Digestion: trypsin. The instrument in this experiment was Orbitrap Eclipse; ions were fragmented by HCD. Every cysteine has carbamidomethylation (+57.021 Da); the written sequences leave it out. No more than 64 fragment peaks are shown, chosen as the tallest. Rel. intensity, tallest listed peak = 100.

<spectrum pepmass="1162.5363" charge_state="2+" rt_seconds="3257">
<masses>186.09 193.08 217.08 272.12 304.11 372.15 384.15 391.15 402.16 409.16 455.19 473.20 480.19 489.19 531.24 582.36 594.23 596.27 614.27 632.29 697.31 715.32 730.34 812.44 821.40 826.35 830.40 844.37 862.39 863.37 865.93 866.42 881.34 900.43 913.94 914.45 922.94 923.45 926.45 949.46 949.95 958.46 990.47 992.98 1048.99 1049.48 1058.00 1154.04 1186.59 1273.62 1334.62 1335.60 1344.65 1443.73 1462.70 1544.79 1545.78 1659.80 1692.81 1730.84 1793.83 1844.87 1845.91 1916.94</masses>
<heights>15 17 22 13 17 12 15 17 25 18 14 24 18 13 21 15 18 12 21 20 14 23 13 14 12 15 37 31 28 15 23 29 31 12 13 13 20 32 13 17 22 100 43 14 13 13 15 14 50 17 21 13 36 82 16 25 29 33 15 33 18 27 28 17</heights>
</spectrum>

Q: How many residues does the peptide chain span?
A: Residues: 24.

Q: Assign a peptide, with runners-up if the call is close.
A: {"VGDSTATTEKPVSAVTDANASESS": "99%"}

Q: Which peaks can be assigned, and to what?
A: b(20)++ at 958.46; b(15) at 1443.73; b(12) at 1186.59; b(10) at 990.47; b(17)++ at 830.40; b(14) at 1344.65; b(17) at 1659.80; b(18) at 1730.84; b(19)++ 13C at 923.45; y(9) at 881.34; b(9)-H2O at 844.37; b(16) 13C at 1545.78; b(9) at 862.39; b(19) at 1844.87; b(16) at 1544.79; int TDAN at 402.16; b(8)-H2O at 715.32; b(18)++ at 865.93; int TD at 217.08; b(20)-NH3++ at 949.95; y(14) at 1334.62; b(6) at 531.24; b(7)-H2O at 614.27; b(19)++ at 922.94; b(7) at 632.29; y(18) at 1793.83; y(4) at 409.16; y(5) at 480.19; y(6) at 594.23; y(2) at 193.08; b(20)-H2O++ at 949.46; y(3)-H2O at 304.11; b(13) at 1273.62; y(4)-H2O at 391.15; y(15) at 1462.70; b(22)-NH3++ at 1058.00; int AN at 186.09; y(17) at 1692.81; parent-NH3++ at 1154.04; b(21)-H2O++ at 992.98; b(3) at 272.12; b(19)-H2O++ at 913.94; int DANA at 372.15; b(17)-H2O++ at 821.40

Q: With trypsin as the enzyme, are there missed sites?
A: Zero missed sites.

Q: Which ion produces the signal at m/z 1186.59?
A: The ion b(12) accounts for m/z 1186.59: the first 12 residues (VGDSTATTEKPV), charge 1+.